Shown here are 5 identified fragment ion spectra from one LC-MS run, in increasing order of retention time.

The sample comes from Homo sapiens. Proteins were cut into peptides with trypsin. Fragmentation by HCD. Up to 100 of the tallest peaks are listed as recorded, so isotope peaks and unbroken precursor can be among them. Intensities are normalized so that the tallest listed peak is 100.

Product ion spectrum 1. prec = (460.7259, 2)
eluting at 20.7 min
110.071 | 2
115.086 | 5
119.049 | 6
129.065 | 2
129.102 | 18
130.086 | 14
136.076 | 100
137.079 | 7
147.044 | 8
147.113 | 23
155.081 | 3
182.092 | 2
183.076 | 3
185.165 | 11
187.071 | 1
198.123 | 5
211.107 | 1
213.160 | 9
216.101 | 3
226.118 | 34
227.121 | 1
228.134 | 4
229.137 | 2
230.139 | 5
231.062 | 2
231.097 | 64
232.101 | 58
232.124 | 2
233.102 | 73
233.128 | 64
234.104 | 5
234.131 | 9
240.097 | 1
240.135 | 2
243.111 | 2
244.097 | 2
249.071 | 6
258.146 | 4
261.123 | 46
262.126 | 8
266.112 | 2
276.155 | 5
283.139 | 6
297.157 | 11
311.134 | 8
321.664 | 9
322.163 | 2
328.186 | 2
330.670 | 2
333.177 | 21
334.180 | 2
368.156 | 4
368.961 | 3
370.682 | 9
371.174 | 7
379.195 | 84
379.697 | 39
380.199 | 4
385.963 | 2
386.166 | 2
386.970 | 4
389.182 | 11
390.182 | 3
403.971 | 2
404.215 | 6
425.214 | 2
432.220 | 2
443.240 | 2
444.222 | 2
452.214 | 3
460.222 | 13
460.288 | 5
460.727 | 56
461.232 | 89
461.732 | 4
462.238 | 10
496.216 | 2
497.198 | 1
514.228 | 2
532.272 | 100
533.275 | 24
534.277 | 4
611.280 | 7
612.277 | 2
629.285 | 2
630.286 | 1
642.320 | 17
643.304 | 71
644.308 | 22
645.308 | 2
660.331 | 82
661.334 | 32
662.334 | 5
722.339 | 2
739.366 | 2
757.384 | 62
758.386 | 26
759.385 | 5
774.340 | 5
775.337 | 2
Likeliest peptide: YPQAGAGEK
ID confidence: very high, 99%
What each peak is:
129.065: internal-AG
129.102: y1-H2O+
130.086: y1-NH3+
136.076: imm Y
137.079: imm Y iso1
147.113: y1+
187.071: internal-GE
198.123: internal-PQ-CO
226.118: internal-PQ
227.121: internal-PQ iso1
233.128: a2+
234.131: a2+ iso1
243.111: b2-H2O+
258.146: y2-H2O+
261.123: b2+
262.126: b2+ iso1
276.155: y2+
297.157: internal-PQA
321.664: y7-H2O++
322.163: y7-H2O++ iso1
330.670: y7++
333.177: y3+
334.180: y3+ iso1
370.682: y8-NH3++
371.174: b3-H2O+
379.195: y8++
379.697: y8++ iso1
380.199: y8++ iso2
389.182: b3+
390.182: b3+ iso1
404.215: y4+
425.214: internal-PQAGA
452.214: parent-NH3++
460.727: parent++
532.272: y6+
533.275: y6+ iso1
534.277: y6+ iso2
642.320: y7-H2O+
643.304: y7-NH3+
644.308: y7-NH3+ iso1
645.308: y7-NH3+ iso2
660.331: y7+
661.334: y7+ iso1
662.334: y7+ iso2
739.366: y8-H2O+
757.384: y8+
758.386: y8+ iso1
759.385: y8+ iso2
774.340: b8+
775.337: b8+ iso1

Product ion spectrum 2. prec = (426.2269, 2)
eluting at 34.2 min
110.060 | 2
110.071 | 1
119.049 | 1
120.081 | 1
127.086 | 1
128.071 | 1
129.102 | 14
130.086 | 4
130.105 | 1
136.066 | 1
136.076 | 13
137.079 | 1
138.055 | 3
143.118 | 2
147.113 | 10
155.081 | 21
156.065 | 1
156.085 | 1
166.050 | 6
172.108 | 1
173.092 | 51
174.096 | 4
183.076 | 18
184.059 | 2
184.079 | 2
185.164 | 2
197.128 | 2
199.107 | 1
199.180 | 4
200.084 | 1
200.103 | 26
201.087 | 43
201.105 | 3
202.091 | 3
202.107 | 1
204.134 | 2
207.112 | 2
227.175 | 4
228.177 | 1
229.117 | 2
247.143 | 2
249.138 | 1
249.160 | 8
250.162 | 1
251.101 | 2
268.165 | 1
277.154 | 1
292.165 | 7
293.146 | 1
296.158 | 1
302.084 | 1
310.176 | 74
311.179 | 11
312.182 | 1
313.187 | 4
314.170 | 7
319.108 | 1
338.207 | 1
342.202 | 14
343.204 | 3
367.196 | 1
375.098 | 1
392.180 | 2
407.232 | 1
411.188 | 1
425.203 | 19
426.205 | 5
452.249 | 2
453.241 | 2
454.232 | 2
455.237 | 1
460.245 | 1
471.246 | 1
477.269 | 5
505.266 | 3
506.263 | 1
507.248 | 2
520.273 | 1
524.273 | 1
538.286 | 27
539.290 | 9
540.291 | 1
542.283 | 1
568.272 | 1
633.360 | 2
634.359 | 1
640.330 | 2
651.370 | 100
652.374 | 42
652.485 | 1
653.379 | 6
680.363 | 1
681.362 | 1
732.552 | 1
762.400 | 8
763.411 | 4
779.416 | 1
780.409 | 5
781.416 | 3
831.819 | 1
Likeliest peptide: AQ[Deamidated]LLDYK
ID confidence: very high, 99%
What each peak is:
129.102: y1-H2O+
130.086: y1-NH3+
130.105: y1-H2O+ iso1
136.076: imm Y
137.079: imm Y iso1
147.113: y1+
173.092: a2+
174.096: a2+ iso1
183.076: b2-H2O+
184.059: b2-NH3+
184.079: b2-H2O+ iso1
199.180: internal-LL-CO
201.087: b2+
202.091: b2+ iso1
227.175: internal-LL
228.177: internal-LL iso1
229.117: internal-LD
292.165: y2-H2O+
293.146: y2-NH3+
296.158: b3-H2O+
310.176: y2+
311.179: y2+ iso1
312.182: y2+ iso2
314.170: b3+
342.202: internal-LLD
343.204: internal-LLD iso1
392.180: internal-LDY
471.246: internal-Q[Deamidated]LLD
505.266: internal-LLDY
520.273: y4-H2O+
524.273: b5-H2O+
538.286: y4+
539.290: y4+ iso1
540.291: y4+ iso2
542.283: b5+
633.360: y5-H2O+
634.359: y5-H2O+ iso1
651.370: y5+
652.374: y5+ iso1
653.379: y5+ iso2
762.400: y6-H2O+
780.409: y6+
781.416: y6+ iso1

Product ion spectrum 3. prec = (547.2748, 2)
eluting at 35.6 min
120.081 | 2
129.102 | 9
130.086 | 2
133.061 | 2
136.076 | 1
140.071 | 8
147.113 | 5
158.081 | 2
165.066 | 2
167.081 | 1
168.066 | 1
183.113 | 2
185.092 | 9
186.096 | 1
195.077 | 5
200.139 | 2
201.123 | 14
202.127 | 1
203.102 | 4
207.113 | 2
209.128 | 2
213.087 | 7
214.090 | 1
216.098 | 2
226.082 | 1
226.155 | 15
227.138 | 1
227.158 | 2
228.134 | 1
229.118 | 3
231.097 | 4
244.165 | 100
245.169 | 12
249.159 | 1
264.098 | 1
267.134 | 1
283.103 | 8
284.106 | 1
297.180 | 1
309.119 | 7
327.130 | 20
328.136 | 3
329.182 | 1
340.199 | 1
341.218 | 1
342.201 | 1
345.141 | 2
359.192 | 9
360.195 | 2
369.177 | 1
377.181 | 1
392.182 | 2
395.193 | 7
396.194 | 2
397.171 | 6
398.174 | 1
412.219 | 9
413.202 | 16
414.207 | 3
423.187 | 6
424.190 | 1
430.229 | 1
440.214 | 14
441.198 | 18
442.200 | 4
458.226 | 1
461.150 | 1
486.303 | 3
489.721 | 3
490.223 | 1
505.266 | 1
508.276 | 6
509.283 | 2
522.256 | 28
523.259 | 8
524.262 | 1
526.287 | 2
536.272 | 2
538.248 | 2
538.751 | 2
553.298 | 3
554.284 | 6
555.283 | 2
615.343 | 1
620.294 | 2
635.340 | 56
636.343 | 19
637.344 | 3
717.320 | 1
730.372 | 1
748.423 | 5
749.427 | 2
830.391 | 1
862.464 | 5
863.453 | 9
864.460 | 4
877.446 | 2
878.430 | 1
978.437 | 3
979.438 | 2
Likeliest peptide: ETNLLYDPK picked at isotope +1
ID confidence: high, 90%
What each peak is:
129.102: y1-H2O+
130.086: y1-NH3+
136.076: imm Y
147.113: y1+
200.139: internal-NL-CO
203.102: a2+
213.087: b2-H2O+
214.090: b2-H2O+ iso1
216.098: internal-TN
226.155: y2-H2O+
227.138: y2-NH3+
227.158: y2-H2O+ iso1
228.134: internal-NL
231.097: b2+
244.165: y2+
245.169: y2+ iso1
327.130: b3-H2O+
328.136: b3-H2O+ iso1
329.182: internal-TNL
341.218: internal-NLL
345.141: b3+
359.192: y3+
360.195: y3+ iso1
392.182: internal-LYD
430.229: a4+
440.214: b4-H2O+
441.198: b4-NH3+
442.200: b4-NH3+ iso1
458.226: b4+
505.266: internal-LLYD
522.256: y4+
523.259: y4+ iso1
524.262: y4+ iso2
553.298: b5-H2O+
554.284: b5-NH3+
555.283: b5-NH3+ iso1
635.340: y5+
636.343: y5+ iso1
637.344: y5+ iso2
748.423: y6+
749.427: y6+ iso1
862.464: y7+

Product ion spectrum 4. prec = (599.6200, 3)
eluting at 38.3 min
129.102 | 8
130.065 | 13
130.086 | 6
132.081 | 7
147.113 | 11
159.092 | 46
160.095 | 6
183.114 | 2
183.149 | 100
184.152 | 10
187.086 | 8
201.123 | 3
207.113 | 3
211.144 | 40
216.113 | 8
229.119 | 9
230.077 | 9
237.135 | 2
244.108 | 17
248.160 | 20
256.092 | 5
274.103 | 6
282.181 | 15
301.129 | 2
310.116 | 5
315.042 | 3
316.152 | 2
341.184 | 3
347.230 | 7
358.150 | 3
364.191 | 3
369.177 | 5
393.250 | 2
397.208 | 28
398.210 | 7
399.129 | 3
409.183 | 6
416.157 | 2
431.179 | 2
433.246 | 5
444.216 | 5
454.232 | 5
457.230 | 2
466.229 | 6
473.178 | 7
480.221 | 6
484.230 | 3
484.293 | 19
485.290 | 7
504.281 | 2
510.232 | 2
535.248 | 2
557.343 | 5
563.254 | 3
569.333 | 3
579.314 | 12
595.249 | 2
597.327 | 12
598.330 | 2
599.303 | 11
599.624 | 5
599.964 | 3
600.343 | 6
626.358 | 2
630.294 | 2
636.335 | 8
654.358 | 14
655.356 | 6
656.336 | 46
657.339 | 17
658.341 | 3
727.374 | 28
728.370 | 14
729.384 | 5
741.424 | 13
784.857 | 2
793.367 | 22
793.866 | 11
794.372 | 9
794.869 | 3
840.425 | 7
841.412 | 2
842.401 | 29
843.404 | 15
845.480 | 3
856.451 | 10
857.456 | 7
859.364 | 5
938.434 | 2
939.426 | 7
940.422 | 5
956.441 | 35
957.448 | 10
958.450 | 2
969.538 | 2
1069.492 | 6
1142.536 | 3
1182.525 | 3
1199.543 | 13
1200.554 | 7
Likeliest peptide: PIADSLGWNDAGDHVTK picked at isotope +1
ID confidence: high, 90%
What each peak is:
129.102: y1-H2O+
130.086: y1-NH3+
147.113: y1+
159.092: imm W
160.095: imm W iso1
183.114: internal-SL-H2O
183.149: a2+
184.152: a2+ iso1
201.123: internal-SL
211.144: b2+
216.113: internal-GW-CO
230.077: internal-ND
237.135: internal-HV
244.108: internal-GW
248.160: y2+
256.092: internal-ADS-H2O
274.103: internal-ADS
282.181: b3+
301.129: internal-WN
310.116: internal-GDH
316.152: internal-DSL
347.230: y3+
358.150: internal-GWN
364.191: y7++
397.208: b4+
398.210: b4+ iso1
409.183: internal-GDHV
416.157: internal-WND
466.229: b5-H2O+
473.178: internal-GWND
484.293: y4+
563.254: y10-NH3++
569.333: a6+
579.314: b6-H2O+
597.327: b6+
598.330: b6+ iso1
636.335: b7-H2O+
656.336: y6+
657.339: y6+ iso1
658.341: y6+ iso2
727.374: y7+
728.370: y7+ iso1
784.857: y15-NH3++
793.367: y15++
793.866: y15++ iso1
794.372: y15++ iso2
794.869: y15++ iso3
840.425: b8+
842.401: y8+
843.404: y8+ iso1
938.434: y9-H2O+
956.441: y9+
957.448: y9+ iso1
958.450: y9+ iso2
1069.492: b10+
1182.525: y11-NH3+
1199.543: y11+
1200.554: y11+ iso1

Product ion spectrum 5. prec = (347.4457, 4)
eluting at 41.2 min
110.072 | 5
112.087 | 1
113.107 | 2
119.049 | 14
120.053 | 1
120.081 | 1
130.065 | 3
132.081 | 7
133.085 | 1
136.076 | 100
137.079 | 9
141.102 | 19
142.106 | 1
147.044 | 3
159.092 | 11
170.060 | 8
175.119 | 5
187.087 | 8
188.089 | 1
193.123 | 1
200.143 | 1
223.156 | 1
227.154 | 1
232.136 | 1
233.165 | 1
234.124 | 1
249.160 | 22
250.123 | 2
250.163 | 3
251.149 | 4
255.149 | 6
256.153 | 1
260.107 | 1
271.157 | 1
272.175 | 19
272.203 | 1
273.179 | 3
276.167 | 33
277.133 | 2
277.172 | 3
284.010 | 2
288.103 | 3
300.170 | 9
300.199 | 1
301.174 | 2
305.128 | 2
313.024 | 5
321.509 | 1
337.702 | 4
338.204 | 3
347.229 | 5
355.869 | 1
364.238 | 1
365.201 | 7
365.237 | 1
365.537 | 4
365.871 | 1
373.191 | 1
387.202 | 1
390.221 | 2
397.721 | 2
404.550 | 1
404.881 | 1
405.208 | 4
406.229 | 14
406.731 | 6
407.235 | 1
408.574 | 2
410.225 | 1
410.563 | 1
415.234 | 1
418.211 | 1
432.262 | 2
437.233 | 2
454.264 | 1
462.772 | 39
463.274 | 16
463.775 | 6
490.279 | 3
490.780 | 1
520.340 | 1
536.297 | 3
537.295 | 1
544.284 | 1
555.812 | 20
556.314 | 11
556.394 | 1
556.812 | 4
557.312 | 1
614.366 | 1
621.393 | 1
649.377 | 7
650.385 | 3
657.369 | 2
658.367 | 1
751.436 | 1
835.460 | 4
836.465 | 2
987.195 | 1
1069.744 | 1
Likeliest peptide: YLWLHLRETR
ID confidence: very high, 99%
What each peak is:
110.072: imm H
112.087: imm R-NH3
136.076: imm Y
137.079: imm Y iso1
159.092: imm W
175.119: y1+
223.156: internal-LH-CO
249.160: a2+
250.163: a2+ iso1
251.149: internal-LH
271.157: y6+++
272.175: internal-LW-CO
273.179: internal-LW-CO iso1
276.167: y2+
277.172: y2+ iso1
300.170: internal-LW
301.174: internal-LW iso1
337.702: y5++
338.204: y5++ iso1
387.202: y3-H2O+
397.721: y6-NH3++
405.208: y3+
406.229: y6++
406.731: y6++ iso1
407.235: y6++ iso2
408.574: y9+++
454.264: y7-NH3++
462.772: y7++
463.274: y7++ iso1
463.775: y7++ iso2
536.297: internal-HLRE
544.284: y4-NH3+
555.812: y8++
556.314: y8++ iso1
556.812: y8++ iso2
557.312: y8++ iso3
657.369: y5-NH3+
658.367: y5-NH3+ iso1